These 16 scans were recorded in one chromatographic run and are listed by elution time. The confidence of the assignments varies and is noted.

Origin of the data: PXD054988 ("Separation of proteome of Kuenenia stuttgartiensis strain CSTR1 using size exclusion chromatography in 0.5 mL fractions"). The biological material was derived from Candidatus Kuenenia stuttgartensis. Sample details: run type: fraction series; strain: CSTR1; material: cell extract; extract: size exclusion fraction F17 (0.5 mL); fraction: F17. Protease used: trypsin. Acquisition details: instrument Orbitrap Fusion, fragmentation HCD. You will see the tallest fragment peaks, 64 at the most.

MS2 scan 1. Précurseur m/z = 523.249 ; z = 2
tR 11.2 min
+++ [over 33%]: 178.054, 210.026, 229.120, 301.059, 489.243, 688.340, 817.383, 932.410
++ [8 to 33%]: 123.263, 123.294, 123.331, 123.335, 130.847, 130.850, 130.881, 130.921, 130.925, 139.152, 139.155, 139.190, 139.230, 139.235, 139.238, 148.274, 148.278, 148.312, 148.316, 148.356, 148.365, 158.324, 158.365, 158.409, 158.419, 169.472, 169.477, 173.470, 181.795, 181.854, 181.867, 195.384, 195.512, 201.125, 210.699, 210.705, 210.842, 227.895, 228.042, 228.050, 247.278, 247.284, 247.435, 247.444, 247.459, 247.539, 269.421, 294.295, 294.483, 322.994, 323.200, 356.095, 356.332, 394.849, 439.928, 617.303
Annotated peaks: {"489.243": "y4", "617.303": "y5", "688.340": "y6", "817.383": "y7", "932.410": "y8", "229.120": "b2", "201.125": "a2"}
Best match: IDEAQQEGR
Confidence: 99%
Elemental formula: C41H68N14O18
Bond coverage: 5 of 8
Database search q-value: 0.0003
Protein: Beta-ketoacyl-[acyl-carrier-protein] synthase III (fabH, Q1PYH3)
Organism: Kuenenia stuttgartiensis
Precursor neutral mass: 1044.483 Da

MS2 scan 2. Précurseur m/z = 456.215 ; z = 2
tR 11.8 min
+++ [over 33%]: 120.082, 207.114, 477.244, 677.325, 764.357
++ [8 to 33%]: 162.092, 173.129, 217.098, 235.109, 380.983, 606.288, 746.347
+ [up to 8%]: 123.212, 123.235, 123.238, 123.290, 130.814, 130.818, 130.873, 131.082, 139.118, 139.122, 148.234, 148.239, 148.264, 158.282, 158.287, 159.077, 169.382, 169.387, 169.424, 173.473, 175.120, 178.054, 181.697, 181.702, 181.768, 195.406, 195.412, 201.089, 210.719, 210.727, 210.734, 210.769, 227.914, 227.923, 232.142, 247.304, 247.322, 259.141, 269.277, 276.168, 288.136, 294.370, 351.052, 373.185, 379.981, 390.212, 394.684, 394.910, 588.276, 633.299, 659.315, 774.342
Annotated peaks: {"175.120": "y1", "276.168": "y2", "390.212": "y3", "477.244": "y4", "606.288": "y5", "677.325": "y6", "764.357": "y7", "235.109": "b2", "259.141": "y2-NH3", "373.185": "y3-NH3", "588.276": "y5-H2O", "659.315": "y6-H2O", "746.347": "y7-H2O", "217.098": "b2-H2O", "288.136": "b3-H2O", "207.114": "a2", "131.082": "internal SA-CO", "159.077": "internal SA", "201.089": "internal AE", "120.082": "F immonium"}
Best match: FSAESNTR
Confidence: 99%
Elemental formula: C37H58N12O15
Bond coverage: 7 of 7
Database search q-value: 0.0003
Precursor neutral mass: 910.415 Da

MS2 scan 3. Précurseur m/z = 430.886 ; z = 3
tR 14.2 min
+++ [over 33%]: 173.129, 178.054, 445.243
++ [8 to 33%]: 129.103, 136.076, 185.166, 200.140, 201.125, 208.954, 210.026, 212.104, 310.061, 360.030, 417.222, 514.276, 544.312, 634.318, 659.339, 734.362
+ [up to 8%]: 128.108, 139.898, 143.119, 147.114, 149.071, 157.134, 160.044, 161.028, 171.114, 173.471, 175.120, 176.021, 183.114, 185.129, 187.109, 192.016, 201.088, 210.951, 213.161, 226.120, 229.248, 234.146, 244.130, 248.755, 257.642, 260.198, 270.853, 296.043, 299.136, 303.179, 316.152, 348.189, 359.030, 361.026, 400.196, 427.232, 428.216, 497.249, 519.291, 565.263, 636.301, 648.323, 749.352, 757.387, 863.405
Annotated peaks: {"175.120": "y1", "303.179": "y3", "417.222": "y4", "514.276": "y5", "257.642": "y5^2", "734.362": "y7", "863.405": "y8", "185.129": "b2", "400.196": "y4-NH3", "497.249": "y5-NH3", "157.134": "a2", "136.076": "Y immonium"}
Best match: LADKEGYPNAGR
Confidence: 99%
Elemental formula: C55H87N17O19
Bond coverage: 7 of 11
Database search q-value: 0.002
Protein: Rubrerythrin-2 (rbr, Q1Q539)
Organism: Kuenenia stuttgartiensis
Precursor neutral mass: 1289.636 Da

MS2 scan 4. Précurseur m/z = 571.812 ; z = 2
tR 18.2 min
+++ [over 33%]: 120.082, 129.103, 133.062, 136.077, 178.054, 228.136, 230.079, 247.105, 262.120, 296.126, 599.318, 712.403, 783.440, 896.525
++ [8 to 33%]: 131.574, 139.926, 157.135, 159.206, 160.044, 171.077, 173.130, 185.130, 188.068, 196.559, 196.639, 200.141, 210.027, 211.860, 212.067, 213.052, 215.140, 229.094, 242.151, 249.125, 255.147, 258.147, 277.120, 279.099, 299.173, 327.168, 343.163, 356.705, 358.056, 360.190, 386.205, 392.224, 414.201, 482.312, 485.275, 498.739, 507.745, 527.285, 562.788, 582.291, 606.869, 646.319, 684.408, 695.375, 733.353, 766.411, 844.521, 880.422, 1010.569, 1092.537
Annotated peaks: {"133.062": "y1", "247.105": "y2", "360.190": "y3", "386.205": "b3", "485.275": "b4", "599.318": "b5", "712.403": "b6", "356.705": "b6^2", "783.440": "b7", "392.224": "b7^2", "896.525": "b8", "1010.569": "b9", "229.094": "y2-H2O", "230.079": "y2-NH3", "343.163": "y3-NH3", "414.201": "y4-NH3", "527.285": "y5-NH3", "582.291": "b5-NH3", "695.375": "b6-NH3", "766.411": "b7-NH3", "684.408": "a6", "157.135": "internal IA-CO", "185.130": "internal IA", "200.141": "internal NI-CO", "228.136": "internal NI", "299.173": "internal NIA"}
Best match: KQEVNIALNN
Confidence: 99%
Elemental formula: C48H83N15O17
Bond coverage: 7 of 9
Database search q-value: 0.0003
Protein: 3-oxoacyl-[acyl-carrier-protein] synthase 2 (fabF, Q1Q2X4)
Organism: Kuenenia stuttgartiensis
Precursor neutral mass: 1141.609 Da

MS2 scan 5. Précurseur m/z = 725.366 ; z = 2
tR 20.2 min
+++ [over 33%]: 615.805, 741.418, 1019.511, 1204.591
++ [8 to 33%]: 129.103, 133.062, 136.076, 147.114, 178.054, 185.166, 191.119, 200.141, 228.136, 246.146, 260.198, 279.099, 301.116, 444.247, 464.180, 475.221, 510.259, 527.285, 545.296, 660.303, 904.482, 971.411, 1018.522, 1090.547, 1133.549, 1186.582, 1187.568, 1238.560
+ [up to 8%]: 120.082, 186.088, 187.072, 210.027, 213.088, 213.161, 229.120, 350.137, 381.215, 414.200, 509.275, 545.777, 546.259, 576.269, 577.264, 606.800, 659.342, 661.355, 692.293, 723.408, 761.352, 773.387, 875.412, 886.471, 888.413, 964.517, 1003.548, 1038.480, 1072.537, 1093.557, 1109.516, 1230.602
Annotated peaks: {"133.062": "y1", "246.146": "y2", "546.259": "y5", "444.247": "b4", "545.296": "b5", "741.418": "b7", "904.482": "b8", "1019.511": "b9", "510.259": "b9^2", "1090.547": "b10", "545.777": "b10^2", "1204.591": "b11", "659.342": "b12^2", "228.136": "y2-H2O", "229.120": "y2-NH3", "414.200": "y4-NH3", "692.293": "y6-NH3", "888.413": "y8-NH3", "527.285": "b5-H2O", "723.408": "b7-H2O", "886.471": "b8-H2O", "1072.537": "b10-H2O", "1186.582": "b11-H2O", "1187.568": "b11-NH3", "186.088": "internal AN", "187.072": "internal DA", "279.099": "internal YD", "301.116": "internal DAN", "350.137": "internal YDA", "464.180": "internal YDAN", "475.221": "internal PVYD", "660.303": "internal PVYDAN", "136.076": "Y immonium"}
Best match: KSVETPVYDANIN
Confidence: 99%
Elemental formula: C63H100N16O23
Bond coverage: 8 of 12
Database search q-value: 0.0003
Protein: Putative UDP-glucose 4-epimerase (RmlB, Q1Q482)
Organism: Kuenenia stuttgartiensis
Precursor neutral mass: 1448.717 Da

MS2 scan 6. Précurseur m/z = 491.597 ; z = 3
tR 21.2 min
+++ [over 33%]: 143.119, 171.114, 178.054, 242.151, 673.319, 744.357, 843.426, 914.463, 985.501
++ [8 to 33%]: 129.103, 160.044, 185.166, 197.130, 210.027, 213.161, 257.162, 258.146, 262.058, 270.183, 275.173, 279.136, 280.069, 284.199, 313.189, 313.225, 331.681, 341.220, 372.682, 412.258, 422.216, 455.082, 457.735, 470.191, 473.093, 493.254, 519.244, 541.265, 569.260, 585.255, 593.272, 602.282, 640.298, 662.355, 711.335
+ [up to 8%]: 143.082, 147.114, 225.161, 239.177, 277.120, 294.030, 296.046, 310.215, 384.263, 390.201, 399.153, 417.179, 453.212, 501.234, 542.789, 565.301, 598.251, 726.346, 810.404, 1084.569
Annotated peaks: no ion series assigned
Best match: not identified
Precursor neutral mass: 1471.769 Da

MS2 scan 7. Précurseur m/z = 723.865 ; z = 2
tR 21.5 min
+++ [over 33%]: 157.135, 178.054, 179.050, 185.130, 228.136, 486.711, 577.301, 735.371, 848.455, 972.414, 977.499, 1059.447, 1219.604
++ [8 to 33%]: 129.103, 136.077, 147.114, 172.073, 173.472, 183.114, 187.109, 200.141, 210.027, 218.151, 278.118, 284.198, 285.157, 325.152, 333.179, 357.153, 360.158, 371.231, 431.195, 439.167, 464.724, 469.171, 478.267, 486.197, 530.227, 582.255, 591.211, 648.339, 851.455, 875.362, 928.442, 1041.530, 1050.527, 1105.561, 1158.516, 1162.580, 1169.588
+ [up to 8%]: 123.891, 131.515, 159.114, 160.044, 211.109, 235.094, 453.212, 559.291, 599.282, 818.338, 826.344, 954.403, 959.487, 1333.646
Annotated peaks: {"147.114": "y1", "218.151": "y2", "333.179": "y3", "577.301": "y5", "648.339": "y6", "735.371": "y7", "848.455": "y8", "977.499": "y9", "1105.561": "y10", "1162.580": "y11", "1219.604": "y12", "1333.646": "y13", "228.136": "b2", "285.157": "b3", "599.282": "b6", "129.103": "y1-H2O", "559.291": "y5-H2O", "959.487": "y9-H2O", "211.109": "b2-NH3", "325.152": "b4-NH3", "453.212": "b5-NH3", "582.255": "b6-NH3", "200.141": "a2", "172.073": "internal NG", "357.153": "internal NGGQ", "360.158": "internal PFD", "431.195": "internal APFD"}
Best match: INGGQEISAPFDAK
Confidence: 99%
Elemental formula: C63H99N17O22
Bond coverage: 12 of 13
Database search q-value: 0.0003
Protein: 3-oxoacyl-(Acyl-carrier-protein) synthase, KASII (fabB, Q1Q0M9)
Organism: Kuenenia stuttgartiensis
Precursor neutral mass: 1445.715 Da

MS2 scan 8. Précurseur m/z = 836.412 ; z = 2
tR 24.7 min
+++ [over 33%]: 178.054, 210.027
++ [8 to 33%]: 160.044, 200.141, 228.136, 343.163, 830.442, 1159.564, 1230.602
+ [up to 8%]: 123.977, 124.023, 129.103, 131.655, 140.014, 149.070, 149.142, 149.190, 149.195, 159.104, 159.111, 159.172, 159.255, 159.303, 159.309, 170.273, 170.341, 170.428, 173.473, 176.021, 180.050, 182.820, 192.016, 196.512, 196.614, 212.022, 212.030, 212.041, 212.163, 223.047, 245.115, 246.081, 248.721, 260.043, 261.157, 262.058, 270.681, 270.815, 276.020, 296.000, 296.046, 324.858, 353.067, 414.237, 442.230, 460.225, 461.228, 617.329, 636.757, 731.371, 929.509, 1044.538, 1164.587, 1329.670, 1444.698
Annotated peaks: {"261.157": "y2", "617.329": "y5", "731.371": "y6", "830.442": "y7", "929.509": "y8", "1044.538": "y9", "1159.564": "y10", "1230.602": "y11", "1329.670": "y12", "1444.698": "y13", "228.136": "b2", "343.163": "b3", "442.230": "b4", "129.103": "y1-H2O", "200.141": "a2", "414.237": "a4"}
Best match: [Carbamidomethyl]-GLDVADDVVNNEINK
Confidence: 70%
Precursor neutral mass: 1670.809 Da

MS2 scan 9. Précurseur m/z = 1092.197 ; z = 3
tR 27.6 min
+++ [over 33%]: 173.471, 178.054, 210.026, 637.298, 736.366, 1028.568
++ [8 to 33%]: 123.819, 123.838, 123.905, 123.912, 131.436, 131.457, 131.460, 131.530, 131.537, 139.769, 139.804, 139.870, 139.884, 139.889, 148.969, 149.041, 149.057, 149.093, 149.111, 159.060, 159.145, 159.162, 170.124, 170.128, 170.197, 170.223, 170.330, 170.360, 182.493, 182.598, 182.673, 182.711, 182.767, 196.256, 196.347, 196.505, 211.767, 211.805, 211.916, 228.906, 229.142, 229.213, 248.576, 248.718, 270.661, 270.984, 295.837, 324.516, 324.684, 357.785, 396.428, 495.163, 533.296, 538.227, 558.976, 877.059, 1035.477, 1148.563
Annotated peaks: {"533.296": "y4", "1028.568": "y9", "538.227": "b5", "637.298": "b6", "736.366": "b7", "1035.477": "b10", "1148.563": "b11"}
Best match: HGEDVVVPSDIYYGGPSGTTSQPVEGLTLD[Carbamidomethyl]K
Confidence: 35%
Precursor neutral mass: 3273.569 Da

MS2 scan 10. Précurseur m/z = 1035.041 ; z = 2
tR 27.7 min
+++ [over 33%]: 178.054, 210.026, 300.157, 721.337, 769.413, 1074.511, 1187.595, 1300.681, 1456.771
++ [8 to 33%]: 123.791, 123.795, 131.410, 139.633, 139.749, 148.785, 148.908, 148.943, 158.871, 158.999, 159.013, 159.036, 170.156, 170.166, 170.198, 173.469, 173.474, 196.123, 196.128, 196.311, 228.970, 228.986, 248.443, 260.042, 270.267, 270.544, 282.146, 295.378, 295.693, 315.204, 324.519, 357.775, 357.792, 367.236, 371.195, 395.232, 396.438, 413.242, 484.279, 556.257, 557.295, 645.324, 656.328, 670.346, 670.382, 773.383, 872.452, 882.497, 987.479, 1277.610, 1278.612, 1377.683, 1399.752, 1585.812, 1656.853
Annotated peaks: {"315.204": "y3", "645.324": "y6", "773.383": "y7", "872.452": "y8", "987.479": "y9", "1074.511": "y10", "1187.595": "y11", "1300.681": "y12", "1399.752": "y13", "1456.771": "y14", "1585.812": "y15", "1656.853": "y16", "300.157": "b3", "413.242": "b4", "484.279": "b5", "670.346": "b7", "769.413": "b8", "882.497": "b9", "282.146": "b3-H2O", "395.232": "b4-H2O", "371.195": "internal IAEG"}
Best match: EVAIAEGVIISDVQENSPAK
Confidence: 99%
Elemental formula: C89H149N23O33
Bond coverage: 13 of 19
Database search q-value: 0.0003
Protein: Probable periplasmic serine endoprotease DegP-like (degP, Q1Q2D9)
Organism: Kuenenia stuttgartiensis
Precursor neutral mass: 2068.067 Da

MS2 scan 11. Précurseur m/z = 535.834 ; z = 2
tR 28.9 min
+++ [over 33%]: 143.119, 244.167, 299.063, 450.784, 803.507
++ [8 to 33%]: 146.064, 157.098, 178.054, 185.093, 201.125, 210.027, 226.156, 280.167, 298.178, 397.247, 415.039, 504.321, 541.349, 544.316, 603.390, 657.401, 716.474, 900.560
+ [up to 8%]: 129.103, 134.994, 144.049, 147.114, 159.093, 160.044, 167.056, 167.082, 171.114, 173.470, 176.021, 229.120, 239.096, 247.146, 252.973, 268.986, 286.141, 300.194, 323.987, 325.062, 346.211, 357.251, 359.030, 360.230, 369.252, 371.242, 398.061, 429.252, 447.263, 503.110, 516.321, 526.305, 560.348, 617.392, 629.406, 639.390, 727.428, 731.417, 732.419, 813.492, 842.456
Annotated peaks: {"147.114": "y1", "244.167": "y2", "357.251": "y3", "504.321": "y4", "603.390": "y5", "716.474": "y6", "803.507": "y7", "900.560": "y8", "450.784": "y8^2", "171.114": "b2", "129.103": "y1-H2O", "226.156": "y2-H2O", "143.119": "a2", "157.098": "internal PS-CO", "167.082": "internal PS-H2O", "185.093": "internal PS", "201.125": "internal SI", "247.146": "internal VF", "280.167": "internal IPS-H2O", "298.178": "internal IPS", "300.194": "internal SIV", "360.230": "internal IVF", "397.247": "internal PSIV", "447.263": "internal SIVF", "544.316": "internal PSIVF", "657.401": "internal PSIVFL"}
Best match: GIPSIVFLPK
Confidence: 99%
Elemental formula: C53H87N11O12
Bond coverage: 8 of 9
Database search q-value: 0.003
Protein: Threonine synthase (KsCSTR_15440, Q1Q1K9)
Organism: Kuenenia stuttgartiensis
Precursor neutral mass: 1069.653 Da

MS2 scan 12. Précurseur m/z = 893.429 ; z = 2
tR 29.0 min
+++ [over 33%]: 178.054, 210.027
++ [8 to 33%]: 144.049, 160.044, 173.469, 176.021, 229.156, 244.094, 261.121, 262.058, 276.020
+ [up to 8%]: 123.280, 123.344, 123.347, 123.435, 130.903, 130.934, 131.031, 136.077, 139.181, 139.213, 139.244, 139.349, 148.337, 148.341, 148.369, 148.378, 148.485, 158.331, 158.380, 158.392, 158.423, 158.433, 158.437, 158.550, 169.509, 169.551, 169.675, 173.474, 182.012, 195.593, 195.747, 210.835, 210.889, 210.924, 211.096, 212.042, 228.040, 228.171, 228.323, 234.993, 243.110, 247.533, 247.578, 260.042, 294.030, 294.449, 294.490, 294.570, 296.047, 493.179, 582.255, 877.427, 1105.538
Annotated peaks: {"261.121": "y2", "582.255": "y5", "877.427": "b9", "1105.538": "b11", "243.110": "y2-H2O", "244.094": "y2-NH3", "136.077": "Y immonium"}
Best match: IGAVC[Carbamidomethyl]AAYAVEVYGTQN
Confidence: 75%
Precursor neutral mass: 1784.843 Da

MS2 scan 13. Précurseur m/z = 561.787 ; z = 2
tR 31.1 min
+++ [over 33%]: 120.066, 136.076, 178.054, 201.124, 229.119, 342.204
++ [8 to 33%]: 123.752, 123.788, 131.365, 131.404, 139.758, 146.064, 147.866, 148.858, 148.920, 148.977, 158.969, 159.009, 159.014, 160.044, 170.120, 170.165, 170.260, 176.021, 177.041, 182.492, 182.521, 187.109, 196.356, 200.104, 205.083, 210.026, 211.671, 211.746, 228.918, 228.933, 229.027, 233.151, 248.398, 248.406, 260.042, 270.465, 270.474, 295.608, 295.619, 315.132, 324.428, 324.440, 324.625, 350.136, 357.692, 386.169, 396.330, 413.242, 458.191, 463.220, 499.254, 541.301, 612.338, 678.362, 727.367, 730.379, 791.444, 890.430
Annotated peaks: {"120.066": "y1", "233.151": "y2", "229.119": "b2", "342.204": "b3", "413.242": "b4", "541.301": "b5", "612.338": "b6", "727.367": "b7", "890.430": "b8", "201.124": "a2", "315.132": "internal QAD", "350.136": "internal ADY", "386.169": "internal AQAD", "463.220": "internal ADYI", "136.076": "Y immonium"}
Best match: DLLAQADYIT
Confidence: 99%
Elemental formula: C50H79N11O18
Bond coverage: 8 of 9
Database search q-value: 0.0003
Protein: D-3-phosphoglycerate dehydrogenase (serA, Q1PZY1)
Organism: Kuenenia stuttgartiensis
Precursor neutral mass: 1121.559 Da

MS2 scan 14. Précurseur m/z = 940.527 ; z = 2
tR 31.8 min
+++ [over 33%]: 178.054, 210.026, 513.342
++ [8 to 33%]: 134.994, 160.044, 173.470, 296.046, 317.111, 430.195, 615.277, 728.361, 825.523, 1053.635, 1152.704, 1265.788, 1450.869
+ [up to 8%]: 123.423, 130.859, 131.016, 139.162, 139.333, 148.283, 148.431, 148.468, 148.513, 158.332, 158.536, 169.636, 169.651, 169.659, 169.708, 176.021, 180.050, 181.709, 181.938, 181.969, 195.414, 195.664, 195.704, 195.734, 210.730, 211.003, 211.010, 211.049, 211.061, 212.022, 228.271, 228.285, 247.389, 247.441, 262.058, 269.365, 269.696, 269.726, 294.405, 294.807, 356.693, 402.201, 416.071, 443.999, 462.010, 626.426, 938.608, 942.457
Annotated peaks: {"513.342": "y5", "626.426": "y6", "825.523": "y8", "938.608": "y9", "1053.635": "y10", "1152.704": "y11", "1265.788": "y12", "1450.869": "y14", "317.111": "b3", "430.195": "b4", "615.277": "b6", "728.361": "b7", "942.457": "b9", "402.201": "a4"}
Best match: [Carbamidomethyl]-SGDIGQIVDIAQIPAVVK
Confidence: 70%
Precursor neutral mass: 1879.039 Da

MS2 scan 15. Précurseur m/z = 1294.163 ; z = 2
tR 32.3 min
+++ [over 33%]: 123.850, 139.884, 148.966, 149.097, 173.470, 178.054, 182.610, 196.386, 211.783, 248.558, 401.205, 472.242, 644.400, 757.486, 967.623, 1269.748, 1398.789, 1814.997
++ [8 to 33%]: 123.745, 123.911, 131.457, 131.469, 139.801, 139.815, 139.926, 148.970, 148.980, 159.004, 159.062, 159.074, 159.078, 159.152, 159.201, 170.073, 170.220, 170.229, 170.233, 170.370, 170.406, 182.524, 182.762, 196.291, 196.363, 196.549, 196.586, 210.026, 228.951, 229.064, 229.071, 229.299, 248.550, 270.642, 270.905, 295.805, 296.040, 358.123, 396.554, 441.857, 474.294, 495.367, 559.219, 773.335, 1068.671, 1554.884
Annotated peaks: {"474.294": "y4", "644.400": "y6", "757.486": "y7", "967.623": "y9", "1068.671": "y10", "1269.748": "y12", "1398.789": "y13", "1554.884": "y15", "1814.997": "y17", "159.078": "b2", "401.205": "b4", "472.242": "b5", "773.335": "b8"}
Best match: SALEAGEDPYGVESNTPIIGLDLVK
Confidence: 99%
Elemental formula: C114H183N27O41
Bond coverage: 12 of 24
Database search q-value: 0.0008
Precursor neutral mass: 2586.311 Da

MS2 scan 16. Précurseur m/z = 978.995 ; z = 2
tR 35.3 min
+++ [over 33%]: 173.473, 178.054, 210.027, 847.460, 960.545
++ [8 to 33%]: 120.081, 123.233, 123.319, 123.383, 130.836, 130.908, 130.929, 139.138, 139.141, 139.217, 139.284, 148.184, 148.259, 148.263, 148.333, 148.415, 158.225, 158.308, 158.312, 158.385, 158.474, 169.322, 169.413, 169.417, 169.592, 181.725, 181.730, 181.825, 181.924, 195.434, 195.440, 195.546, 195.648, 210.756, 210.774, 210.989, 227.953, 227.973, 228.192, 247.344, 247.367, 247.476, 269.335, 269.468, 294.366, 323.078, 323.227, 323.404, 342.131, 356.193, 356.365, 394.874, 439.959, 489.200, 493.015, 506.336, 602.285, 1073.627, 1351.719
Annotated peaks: {"506.336": "y4", "847.460": "y7", "960.545": "y8", "1073.627": "y9", "1351.719": "y11", "120.081": "F immonium"}
Best match: IDFTEDYILPEDFIVK
Confidence: 85%
Elemental formula: C93H137N17O29
Bond coverage: 5 of 15
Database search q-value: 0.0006
Protein: Histidinol-phosphate aminotransferase (hisC, A0A2C9CC12)
Organism: Kuenenia stuttgartiensis
Precursor neutral mass: 1955.975 Da